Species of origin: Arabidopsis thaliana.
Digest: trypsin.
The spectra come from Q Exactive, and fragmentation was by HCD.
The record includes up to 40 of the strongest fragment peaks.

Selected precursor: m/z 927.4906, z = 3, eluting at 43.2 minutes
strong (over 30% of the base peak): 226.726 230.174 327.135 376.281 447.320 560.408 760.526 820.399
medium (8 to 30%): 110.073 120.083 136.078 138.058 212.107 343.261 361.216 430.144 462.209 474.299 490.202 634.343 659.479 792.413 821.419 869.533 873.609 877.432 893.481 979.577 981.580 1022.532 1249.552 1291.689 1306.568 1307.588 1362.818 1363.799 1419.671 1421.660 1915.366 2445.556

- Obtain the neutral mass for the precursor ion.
  Mass (neutral) 2779.450 Da, computed as (m/z − 1.00728) × 3.

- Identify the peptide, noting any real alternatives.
  [+229.1629]-MIC[+57.0215]GEGPC[+57.0215]NGIPNDYITVLAK[+229.1629]
Confidence: firm

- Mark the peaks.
  y1 +K[+229.1629]	376.281
y2 +A	447.320
y3 +L	560.408
y4 +V	659.479
y5 +T	760.526
y6 +I	873.609
y10	1362.818
b1 +[+229.1629]-M	361.216
b2 +I	474.299
b3 +C[+57.0215]	634.343
b5 +GE	820.399
b6 +G	877.432
a5	792.413
internal PND	327.135
internal PNDY	490.202
Imm-Y	136.078
whole tag	230.174
y10 isotope	1363.799

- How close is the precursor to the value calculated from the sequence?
  Error in ppm: +13.9 (calculated m/z 927.4777).